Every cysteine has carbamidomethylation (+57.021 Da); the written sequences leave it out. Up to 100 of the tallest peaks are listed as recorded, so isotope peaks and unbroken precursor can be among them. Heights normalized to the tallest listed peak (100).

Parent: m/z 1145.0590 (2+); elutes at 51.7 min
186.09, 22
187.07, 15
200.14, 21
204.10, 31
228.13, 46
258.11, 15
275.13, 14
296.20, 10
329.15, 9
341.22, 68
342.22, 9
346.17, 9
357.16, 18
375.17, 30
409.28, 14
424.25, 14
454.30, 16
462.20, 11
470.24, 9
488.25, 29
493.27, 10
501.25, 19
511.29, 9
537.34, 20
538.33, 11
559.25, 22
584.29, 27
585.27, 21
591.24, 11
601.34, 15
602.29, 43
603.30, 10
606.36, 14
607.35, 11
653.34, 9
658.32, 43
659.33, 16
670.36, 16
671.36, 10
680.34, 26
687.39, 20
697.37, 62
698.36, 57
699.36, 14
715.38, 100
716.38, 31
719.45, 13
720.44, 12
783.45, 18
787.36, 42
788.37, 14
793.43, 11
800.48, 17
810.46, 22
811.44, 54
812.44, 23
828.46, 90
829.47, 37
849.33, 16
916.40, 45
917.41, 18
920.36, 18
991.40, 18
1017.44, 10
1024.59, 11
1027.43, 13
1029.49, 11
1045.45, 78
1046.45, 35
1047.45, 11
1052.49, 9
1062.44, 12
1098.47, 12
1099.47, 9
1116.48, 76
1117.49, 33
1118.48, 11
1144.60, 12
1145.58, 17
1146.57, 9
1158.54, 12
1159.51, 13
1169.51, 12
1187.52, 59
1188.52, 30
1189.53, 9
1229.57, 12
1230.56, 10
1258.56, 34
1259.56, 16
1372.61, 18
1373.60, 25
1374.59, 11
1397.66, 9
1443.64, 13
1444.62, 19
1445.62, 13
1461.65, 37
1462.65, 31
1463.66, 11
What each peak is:
m/z 204.10: y2 +NA
m/z 275.13: y3 +A
m/z 346.17: y4 +A
m/z 1461.65: y14
m/z 228.13: b2 +NL
m/z 341.22: b3 +I
m/z 501.25: b4 +C
m/z 602.29: b5 +T
m/z 715.38: b6 +L
m/z 828.46: b7 +L
m/z 1024.59: b9 +PV
m/z 186.09: y2-H2O
m/z 187.07: y2-NH3
m/z 258.11: y3-NH3
m/z 329.15: y4-NH3
m/z 1397.66: y14-CH4SO
m/z 1443.64: y14-H2O
m/z 1444.62: y14-NH3
m/z 584.29: b5-H2O
m/z 585.27: b5-NH3
m/z 697.37: b6-H2O
m/z 698.36: b6-NH3
m/z 810.46: b7-H2O
m/z 811.44: b7-NH3
m/z 200.14: a2
m/z 687.39: a6
m/z 357.16: int(ICT-H2O)
m/z 375.17: int(ICT)
m/z 462.20: int(VSQM[Oxidation])
m/z 488.25: int(LICT)
m/z 559.25: int(PVSQM[Oxidation])
m/z 658.32: int(PVSQM[Oxidation]V)
m/z 342.22: b3 iso1
m/z 603.30: b5 iso1
m/z 659.33: int(PVSQM[Oxidation]V) iso1
m/z 699.36: b6-NH3 iso1
m/z 716.38: b6 iso1
m/z 812.44: b7-NH3 iso1
m/z 829.47: b7 iso1
m/z 1445.62: y14-NH3 iso1
m/z 1462.65: y14 iso1
m/z 1463.66: y14 iso2
Proposed sequence: NLICTLLPVSQM[Oxidation]VEEEAAANA (very strong, 99%)
Precursor mass error: +0.3 ppm; Measured neutral mass: 2288.103 Da

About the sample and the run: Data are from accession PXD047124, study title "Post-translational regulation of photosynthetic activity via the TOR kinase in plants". organism=Nicotiana benthamiana. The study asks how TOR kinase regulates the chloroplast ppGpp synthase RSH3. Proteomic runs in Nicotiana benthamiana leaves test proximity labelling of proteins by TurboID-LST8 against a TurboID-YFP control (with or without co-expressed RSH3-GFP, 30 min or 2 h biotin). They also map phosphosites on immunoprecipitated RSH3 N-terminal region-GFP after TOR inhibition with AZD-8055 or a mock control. Sample conditions: material: leaf; treatment: biotin labelling; time: 2 h; extract: streptavidin enrichment of biotinylated proteins. Proteolytic enzyme: trypsin. Fragment spectra were generated by HCD and measured on Q Exactive.